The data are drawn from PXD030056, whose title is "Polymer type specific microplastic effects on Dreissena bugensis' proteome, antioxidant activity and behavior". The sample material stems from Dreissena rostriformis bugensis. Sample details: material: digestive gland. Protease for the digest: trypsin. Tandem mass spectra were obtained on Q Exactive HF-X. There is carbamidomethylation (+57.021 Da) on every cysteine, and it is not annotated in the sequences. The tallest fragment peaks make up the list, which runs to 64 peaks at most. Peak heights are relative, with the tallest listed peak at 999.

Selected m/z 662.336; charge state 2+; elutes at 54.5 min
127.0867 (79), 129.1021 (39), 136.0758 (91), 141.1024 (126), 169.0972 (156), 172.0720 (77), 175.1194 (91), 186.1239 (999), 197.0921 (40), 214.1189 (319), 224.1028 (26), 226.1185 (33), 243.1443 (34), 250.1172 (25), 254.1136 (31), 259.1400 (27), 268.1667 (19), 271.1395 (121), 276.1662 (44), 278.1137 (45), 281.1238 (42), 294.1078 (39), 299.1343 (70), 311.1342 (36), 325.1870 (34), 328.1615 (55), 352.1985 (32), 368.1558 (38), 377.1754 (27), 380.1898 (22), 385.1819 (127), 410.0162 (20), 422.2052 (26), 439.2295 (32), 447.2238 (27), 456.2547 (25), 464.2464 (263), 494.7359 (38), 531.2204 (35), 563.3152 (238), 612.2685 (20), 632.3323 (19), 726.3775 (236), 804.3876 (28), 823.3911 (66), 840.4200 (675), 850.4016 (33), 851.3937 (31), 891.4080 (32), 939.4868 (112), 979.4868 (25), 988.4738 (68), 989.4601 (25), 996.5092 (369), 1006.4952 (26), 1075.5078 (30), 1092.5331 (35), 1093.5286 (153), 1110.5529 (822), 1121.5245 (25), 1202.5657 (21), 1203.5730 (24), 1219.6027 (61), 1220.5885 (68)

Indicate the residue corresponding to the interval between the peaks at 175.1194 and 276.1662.
The spacing of 101.0468 matches threonine (T), whose residue mass is 101.0477.

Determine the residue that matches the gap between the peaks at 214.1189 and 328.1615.
With a residue mass of 114.0429, asparagine (N) matches the gap of 114.0426.

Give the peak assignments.
136.0758 Imm-Y; 172.0720 internal-NG; 175.1194 y1; 186.1239 a2; 197.0921 b2-NH3; 214.1189 b2; 250.1172 internal-NY-CO; 259.1400 y2-NH3; 271.1395 internal-VNG; 276.1662 y2; 278.1137 internal-NY; 311.1342 b3-NH3; 328.1615 b3; 368.1558 b4-NH3; 385.1819 b4; 447.2238 y4-NH3; 464.2464 y4; 563.3152 y5; 726.3775 y6; 823.3911 y7-NH3; 840.4200 y7; 939.4868 y8; 979.4868 y9-NH3; 996.5092 y9; 1092.5331 y10-H2O; 1093.5286 y10-NH3; 1110.5529 y10

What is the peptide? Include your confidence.
1) NVNGVNYVSTTR, 0.99

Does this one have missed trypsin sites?
No, none.

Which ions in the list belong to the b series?
b2, b3 and b4.